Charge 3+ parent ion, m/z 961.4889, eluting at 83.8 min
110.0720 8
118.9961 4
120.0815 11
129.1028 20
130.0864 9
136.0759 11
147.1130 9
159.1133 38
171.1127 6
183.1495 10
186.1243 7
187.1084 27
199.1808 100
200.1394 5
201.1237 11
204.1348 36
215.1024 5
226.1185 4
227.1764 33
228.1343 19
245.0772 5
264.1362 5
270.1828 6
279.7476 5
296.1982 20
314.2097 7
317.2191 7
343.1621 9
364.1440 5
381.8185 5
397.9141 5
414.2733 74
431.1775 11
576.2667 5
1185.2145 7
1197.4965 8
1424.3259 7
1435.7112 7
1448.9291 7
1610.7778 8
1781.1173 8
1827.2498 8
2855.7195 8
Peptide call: LISVEDVQYILSSHYNETVYDPLGK (prob. 90%)
Formula: C131H200N30O43 | Calculated monoisotopic mass: 2881.4386 Da | Precursor error: +2.2 ppm | Intensity explained: 78% | Backbone bonds with an ion: 6 of 24 | From protein: Dipeptidase (HMPREF9195_01926, A0AA87NL07) | Order taken from the database: V4-D21
Ions assigned: 147.1130: y1, 204.1348: y2, 317.2191: y3, 159.1133: y3++, 414.2733: y4, 227.1764: b2, 314.2097: b3, 129.1028: y1-H2O, 130.0864: y1-NH3, 186.1243: y2-H2O, 187.1084: y2-NH3, 296.1982: b3-H2O, 199.1808: a2, 171.1127: int(LG), 200.1394: int(VQ-CO), 201.1237: int(IS), 215.1024: int(DV), 228.1343: int(VQ), 245.0772: int(ED), 343.1621: int(DVQ), 431.1775: int(SVED), 110.0720: immonium H, 136.0759: immonium Y

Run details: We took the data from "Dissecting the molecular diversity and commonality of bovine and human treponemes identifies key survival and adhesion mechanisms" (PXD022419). Sample conditions: material: cell pellet. Digest: trypsin. Data were collected on Q Exactive.